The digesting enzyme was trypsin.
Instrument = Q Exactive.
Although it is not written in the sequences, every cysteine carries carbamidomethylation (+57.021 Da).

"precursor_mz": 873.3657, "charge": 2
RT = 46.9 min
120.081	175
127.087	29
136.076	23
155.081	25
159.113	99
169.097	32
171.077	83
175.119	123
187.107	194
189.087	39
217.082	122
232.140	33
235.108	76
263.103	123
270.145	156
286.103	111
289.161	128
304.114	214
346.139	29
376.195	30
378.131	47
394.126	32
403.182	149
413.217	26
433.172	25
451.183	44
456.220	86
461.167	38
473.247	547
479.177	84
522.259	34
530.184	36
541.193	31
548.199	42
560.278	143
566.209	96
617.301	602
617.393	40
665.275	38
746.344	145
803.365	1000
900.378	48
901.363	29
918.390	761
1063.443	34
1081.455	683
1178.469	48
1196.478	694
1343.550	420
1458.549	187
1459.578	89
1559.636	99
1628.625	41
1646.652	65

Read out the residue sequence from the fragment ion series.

Neutral precursor mass: 1744.717 Da, from m/z 873.3657 at charge 2+.

y-ion series, C-terminus onward, starting at 19.018 (water plus a proton):
y1 175.119: +156.101 = R
y2 232.140: +57.021 = G
y3 289.161: +57.021 = G
y4 376.195: +87.034 = S
y5 473.247: +97.052 = P
y6 560.278: +87.031 = S
y7 617.301: +57.023 = G
y8 746.344: +129.043 = E
y9 803.365: +57.021 = G
y10 918.390: +115.025 = D
y11 1081.455: +163.065 = Y
y12 1196.478: +115.023 = D
y13 1343.550: +147.072 = F
y15 1559.636: +216.086 = possibly D + T, or E + S
y16 1646.652: +87.016 = S
From the last y ion to the whole peptide (MH+): 99.07 = V

b series, N-terminal residue first, counted from a proton (1.007):
b2 187.107: +186.100 = possibly S + V
b4 403.182: +216.075 = possibly D + T, or E + S
b6 665.275: +262.093 = possibly D + F, or M + M

What the steps support is VS[gap 216.075]FDYDGEGSPSGGR; they leave the rest open.

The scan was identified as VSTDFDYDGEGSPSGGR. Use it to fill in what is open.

Gap 216.075 -> TD (216.075)
The peptide's calculated mass is 1744.718 Da.

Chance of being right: 0.99
Peak labels: 120.081 -> F immonium, 136.076 -> Y immonium, 159.113 -> a2, 169.097 -> b2-H2O, 171.077 -> internal-ST-H2O, 175.119 -> y1, 187.107 -> b2, 189.087 -> internal-ST, 217.082 -> internal-TD, 232.140 -> y2, 235.108 -> internal-DF-CO, 263.103 -> internal-DF, 270.145 -> b3-H2O, 286.103 -> internal-STD-H2O, 289.161 -> y3, 304.114 -> internal-STD, 376.195 -> y4, 378.131 -> internal-DFD, 394.126 -> internal-DYD, 403.182 -> b4, 451.183 -> y10-NH3^2, 456.220 -> y5-NH3, 473.247 -> y5, 479.177 -> internal-TDFD, 541.193 -> internal-DFDY, 560.278 -> y6, 617.301 -> y7, 665.275 -> b6, 746.344 -> y8, 803.365 -> y9, 900.378 -> y10-H2O, 901.363 -> y10-NH3, 918.390 -> y10, 1063.443 -> y11-H2O, 1081.455 -> y11, 1178.469 -> y12-H2O, 1196.478 -> y12, 1343.550 -> y13, 1559.636 -> y15, 1646.652 -> y16